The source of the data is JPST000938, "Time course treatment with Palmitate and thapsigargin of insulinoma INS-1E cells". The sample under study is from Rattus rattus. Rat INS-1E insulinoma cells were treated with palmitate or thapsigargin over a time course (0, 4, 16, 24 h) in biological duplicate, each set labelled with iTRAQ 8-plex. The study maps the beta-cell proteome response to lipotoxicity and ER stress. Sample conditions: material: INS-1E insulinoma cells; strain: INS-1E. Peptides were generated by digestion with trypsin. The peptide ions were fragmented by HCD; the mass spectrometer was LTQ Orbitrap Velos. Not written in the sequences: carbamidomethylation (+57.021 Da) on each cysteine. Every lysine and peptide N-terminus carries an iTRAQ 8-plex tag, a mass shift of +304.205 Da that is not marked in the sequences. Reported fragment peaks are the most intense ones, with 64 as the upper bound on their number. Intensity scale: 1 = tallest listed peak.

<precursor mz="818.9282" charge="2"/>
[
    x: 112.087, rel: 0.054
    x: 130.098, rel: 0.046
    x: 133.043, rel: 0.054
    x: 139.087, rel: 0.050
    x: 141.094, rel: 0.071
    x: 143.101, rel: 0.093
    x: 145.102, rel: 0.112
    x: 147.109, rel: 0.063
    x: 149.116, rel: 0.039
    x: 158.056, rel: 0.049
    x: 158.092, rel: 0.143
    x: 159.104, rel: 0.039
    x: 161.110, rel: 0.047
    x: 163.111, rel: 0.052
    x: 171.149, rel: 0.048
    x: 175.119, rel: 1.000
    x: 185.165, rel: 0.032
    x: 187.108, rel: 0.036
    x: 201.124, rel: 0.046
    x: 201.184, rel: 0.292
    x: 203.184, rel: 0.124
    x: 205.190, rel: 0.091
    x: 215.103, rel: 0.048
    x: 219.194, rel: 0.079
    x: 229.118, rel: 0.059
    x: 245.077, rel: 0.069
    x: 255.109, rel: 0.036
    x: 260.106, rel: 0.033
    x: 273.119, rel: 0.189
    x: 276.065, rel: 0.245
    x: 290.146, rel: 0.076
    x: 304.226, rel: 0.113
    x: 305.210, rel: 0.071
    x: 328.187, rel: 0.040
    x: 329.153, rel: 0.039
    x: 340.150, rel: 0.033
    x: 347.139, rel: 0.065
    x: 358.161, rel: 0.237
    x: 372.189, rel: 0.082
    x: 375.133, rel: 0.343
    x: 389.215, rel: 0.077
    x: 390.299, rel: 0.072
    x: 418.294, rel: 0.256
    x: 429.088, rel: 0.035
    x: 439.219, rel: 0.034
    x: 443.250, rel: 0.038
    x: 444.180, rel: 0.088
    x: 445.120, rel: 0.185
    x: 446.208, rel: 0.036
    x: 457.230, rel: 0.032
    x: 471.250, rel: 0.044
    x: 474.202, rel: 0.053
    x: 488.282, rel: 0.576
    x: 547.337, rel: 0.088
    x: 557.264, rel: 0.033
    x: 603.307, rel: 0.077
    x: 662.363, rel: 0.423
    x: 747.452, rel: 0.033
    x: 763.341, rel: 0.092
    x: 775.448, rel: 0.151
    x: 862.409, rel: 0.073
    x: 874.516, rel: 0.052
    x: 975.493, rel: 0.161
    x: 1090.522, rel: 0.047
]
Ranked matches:
- LEDLVCDVVDR (0.99)
Modifications: only the fixed ones
Formula: C62[13C]7H117N18[15N]O24S
Calculated mass: 1635.8445 Da
Precursor error: -1.6 ppm
Intensity explained: 72%
Bond coverage: 10 of 10
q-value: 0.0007
Peak assignments: 112.087 -> R-NH3 immonium, 133.043 -> C(cam) immonium, 158.092 -> y1-NH3, 175.119 -> y1, 187.108 -> internal DV-CO, 201.124 -> internal DL-CO, 215.103 -> internal DV, 229.118 -> internal DL, 245.077 -> internal ED, 260.106 -> internal VC, 273.119 -> y2-NH3, 276.065 -> internal CD, 290.146 -> y2, 305.210 -> whole tag, 328.187 -> internal DLV, 340.150 -> internal EDL-H2O, 358.161 -> internal EDL, 372.189 -> y3-NH3, 375.133 -> internal VCD, 389.215 -> y3, 390.299 -> a1, 418.294 -> b1, 457.230 -> internal EDLV, 471.250 -> y4-NH3, 474.202 -> internal VCDV, 488.282 -> y4, 547.337 -> b2, 603.307 -> y5, 662.363 -> b3, 747.452 -> a4, 763.341 -> y6, 775.448 -> b4, 862.409 -> y7, 874.516 -> b5, 975.493 -> y8, 1090.522 -> y9